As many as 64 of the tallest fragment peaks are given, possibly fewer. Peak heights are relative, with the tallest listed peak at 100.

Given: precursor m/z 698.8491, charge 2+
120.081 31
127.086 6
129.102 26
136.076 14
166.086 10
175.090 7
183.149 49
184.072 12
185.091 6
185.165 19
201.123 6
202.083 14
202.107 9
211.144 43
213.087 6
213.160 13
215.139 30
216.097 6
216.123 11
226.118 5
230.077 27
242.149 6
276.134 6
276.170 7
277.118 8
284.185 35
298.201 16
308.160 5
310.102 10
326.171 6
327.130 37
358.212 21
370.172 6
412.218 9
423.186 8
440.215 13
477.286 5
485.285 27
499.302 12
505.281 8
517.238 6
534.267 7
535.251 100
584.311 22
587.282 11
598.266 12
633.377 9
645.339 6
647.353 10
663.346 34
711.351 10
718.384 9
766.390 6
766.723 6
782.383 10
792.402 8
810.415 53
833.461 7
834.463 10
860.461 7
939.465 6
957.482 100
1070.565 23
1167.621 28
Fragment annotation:
  120.081 Imm-F
  166.086 y1
  183.149 internal PL-CO
  185.091 internal DP-CO
  202.083 a2
  211.144 internal PL
  213.087 internal DP
  216.097 internal SQ
  230.077 b2
  276.134 y2-H2O
  276.170 internal FK
  277.118 y2-NH3
  310.102 b3-NH3
  326.171 internal DPL
  327.130 b3
  358.212 internal PLF
  370.172 internal PGSQ
  412.218 a4
  423.186 b4-NH3
  440.215 b4
  505.281 internal PLFF
  517.238 y5-H2O
  535.251 y5
  584.311 y10²⁺
  587.282 b5
  633.377 internal PLFFK
  645.339 y6-H2O
  663.346 y6
  792.402 y7-H2O
  810.415 y7
  939.465 y8-H2O
  957.482 y8
  1070.565 y9
  1167.621 y10
Matches: {"NDPLFFKPGSQF": 0.99}
Molecular formula: C67H93N15O18 | Mass error: +1.0 ppm | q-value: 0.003 | Observed mass: 1395.684 Da

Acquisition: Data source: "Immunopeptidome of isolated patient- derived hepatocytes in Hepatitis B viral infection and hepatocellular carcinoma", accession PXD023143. Derived from Homo sapiens. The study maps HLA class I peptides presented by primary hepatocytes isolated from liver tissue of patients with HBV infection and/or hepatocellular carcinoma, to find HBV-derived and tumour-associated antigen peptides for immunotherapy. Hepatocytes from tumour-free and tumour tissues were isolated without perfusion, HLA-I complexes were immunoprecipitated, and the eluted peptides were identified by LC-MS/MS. Experimental condition: extract: HLA-I bound peptides (immunoprecipitation). Digestion: none; peptides measured without protease treatment. Mass spectrometer: Orbitrap Fusion Lumos. Fragmentation method: HCD.